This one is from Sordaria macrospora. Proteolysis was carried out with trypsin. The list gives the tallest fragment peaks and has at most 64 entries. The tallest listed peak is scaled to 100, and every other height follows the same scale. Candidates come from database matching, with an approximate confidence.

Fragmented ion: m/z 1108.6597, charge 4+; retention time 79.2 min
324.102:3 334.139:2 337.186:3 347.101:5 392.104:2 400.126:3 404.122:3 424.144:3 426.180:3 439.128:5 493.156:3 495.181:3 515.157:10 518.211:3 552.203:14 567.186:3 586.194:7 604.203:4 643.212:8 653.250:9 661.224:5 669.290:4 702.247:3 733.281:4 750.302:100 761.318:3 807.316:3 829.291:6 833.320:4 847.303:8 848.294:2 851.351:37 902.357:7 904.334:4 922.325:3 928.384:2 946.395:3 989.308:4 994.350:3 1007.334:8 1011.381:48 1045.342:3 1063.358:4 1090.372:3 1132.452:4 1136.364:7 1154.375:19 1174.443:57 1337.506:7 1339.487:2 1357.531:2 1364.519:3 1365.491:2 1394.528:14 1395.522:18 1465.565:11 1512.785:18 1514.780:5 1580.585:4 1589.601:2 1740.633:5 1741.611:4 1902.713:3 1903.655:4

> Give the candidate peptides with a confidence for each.
EQC(+57.02)DAGWC(+57.02)M(+15.99)PLGSVC(+57.02)C(+57.02)ATGEGWYC(+57.02)DAGYYC(+57.02)TPTGC(+57.02)C(+57.02)R
How sure: confident

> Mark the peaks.
324.102 = int YC(+57.02), 347.101 = int C(+57.02)DA, 392.104 = int C(+57.02)C(+57.02)A, 400.126 = b3-H2O, 404.122 = int QC(+57.02)D, 426.180 = y7++, 439.128 = int YC(+57.02)D, 493.156 = int C(+57.02)C(+57.02)AT, 495.181 = y3, 515.157 = b4-H2O, 518.211 = int C(+57.02)M(+15.99)PL, 552.203 = y4, 586.194 = b5-H2O, 604.203 = b5, 643.212 = b6-H2O, 653.250 = y5, 661.224 = b6, 733.281 = y12++, 750.302 = y6, 829.291 = b7-H2O, 847.303 = b7, 851.351 = y7, 994.350 = y8-NH3, 1007.334 = b8, 1011.381 = y8, 1090.372 = b9-CH4SO, 1136.364 = b9-H2O, 1154.375 = b9, 1174.443 = y9, 1337.506 = y10, 1357.531 = b12-CH4SO, 1394.528 = y11, 1395.522 = y11 13C, 1465.565 = y12, 1580.585 = y13, 1740.633 = y14